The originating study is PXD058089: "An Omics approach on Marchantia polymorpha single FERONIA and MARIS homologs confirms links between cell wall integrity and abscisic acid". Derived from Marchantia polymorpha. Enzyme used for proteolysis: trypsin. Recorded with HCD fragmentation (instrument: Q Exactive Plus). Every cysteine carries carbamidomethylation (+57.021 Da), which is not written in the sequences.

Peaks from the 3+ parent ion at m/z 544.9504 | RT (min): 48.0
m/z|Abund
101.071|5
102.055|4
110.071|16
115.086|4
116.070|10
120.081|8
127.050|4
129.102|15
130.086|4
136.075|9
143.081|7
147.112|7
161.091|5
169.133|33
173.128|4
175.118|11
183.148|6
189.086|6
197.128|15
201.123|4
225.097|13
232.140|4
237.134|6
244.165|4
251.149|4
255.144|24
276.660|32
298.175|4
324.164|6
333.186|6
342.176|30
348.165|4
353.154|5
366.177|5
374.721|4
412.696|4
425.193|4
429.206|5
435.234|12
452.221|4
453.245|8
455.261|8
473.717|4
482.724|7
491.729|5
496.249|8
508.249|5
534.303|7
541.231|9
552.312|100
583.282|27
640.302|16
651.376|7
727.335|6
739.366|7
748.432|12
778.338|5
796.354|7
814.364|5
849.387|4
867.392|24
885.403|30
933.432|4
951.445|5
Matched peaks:
552.31  y5
169.13  int. PV-CO
276.66  y5 2+
342.18  y3
885.40  b9
255.14  y2
867.39  b9-H2O
110.07  Imm-H
640.30  b6
197.13  int. PV
225.10  int. SH
748.43  y7
435.23  int. PISH
541.23  b5
453.25  y13 3+
455.26  y4
651.38  y6
534.30  y5-H2O
482.72  b10-H2O 2+
796.35  b8-H2O
237.13  y2-H2O
189.09  b2
324.16  y3-H2O
727.34  b7
814.36  b8
161.09  a2
353.15  int. SQH
491.73  b10 2+
101.07  Imm-Q
298.18  int. PIS
201.12  int. IS
374.72  y7 2+
452.22  int. SQHV
173.13  int. IS-CO
Interpretation: STSQHVSSAPVPISHV
Estimated confidence: confident, 99%
PTMs: none
Calculated mass: 1631.8267 Da
Mass error: +1.6 ppm
Protein's organism: Marchantia polymorpha
Observed mass: 1631.829 Da
Residues the ladder does not order: S1-T2, Q4-H5, H15-V16